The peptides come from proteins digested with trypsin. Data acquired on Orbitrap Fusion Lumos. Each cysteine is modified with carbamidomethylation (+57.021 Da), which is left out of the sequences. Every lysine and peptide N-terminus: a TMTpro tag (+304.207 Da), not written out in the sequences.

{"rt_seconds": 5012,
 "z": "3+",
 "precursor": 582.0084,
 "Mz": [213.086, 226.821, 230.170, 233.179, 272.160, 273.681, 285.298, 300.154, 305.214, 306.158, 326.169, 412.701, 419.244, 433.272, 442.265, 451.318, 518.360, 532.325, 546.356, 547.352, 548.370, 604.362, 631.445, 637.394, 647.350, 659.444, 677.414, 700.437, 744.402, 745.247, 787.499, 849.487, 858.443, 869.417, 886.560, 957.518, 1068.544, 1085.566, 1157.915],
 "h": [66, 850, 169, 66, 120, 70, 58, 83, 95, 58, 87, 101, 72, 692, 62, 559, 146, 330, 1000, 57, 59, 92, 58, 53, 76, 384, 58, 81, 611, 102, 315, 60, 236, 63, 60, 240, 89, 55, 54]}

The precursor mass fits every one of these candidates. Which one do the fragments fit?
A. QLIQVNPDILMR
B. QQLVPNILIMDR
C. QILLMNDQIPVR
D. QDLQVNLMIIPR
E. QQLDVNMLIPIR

QLIQVNPDILMR, labeled A. The number of matched b and y ions is 13 for A, 2 for B, 4 for C, 1 for D and 1 for E.

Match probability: 0.99
What each peak is: b2 = 546.356 | b1 = 433.272 | y6 = 744.402 | b3 = 659.444 | y4 = 532.325 | b4 = 787.499 | y8 = 957.518 | y7 = 858.443 | a2 = 518.360 | whole tag = 305.214 | y9-NH3 = 1068.544 | internal PDI = 326.169 | y5 = 647.350 | y3 = 419.244 | internal PD = 213.086 | b5 = 886.560 | a3 = 631.445 | y2 = 306.158 | y9 = 1085.566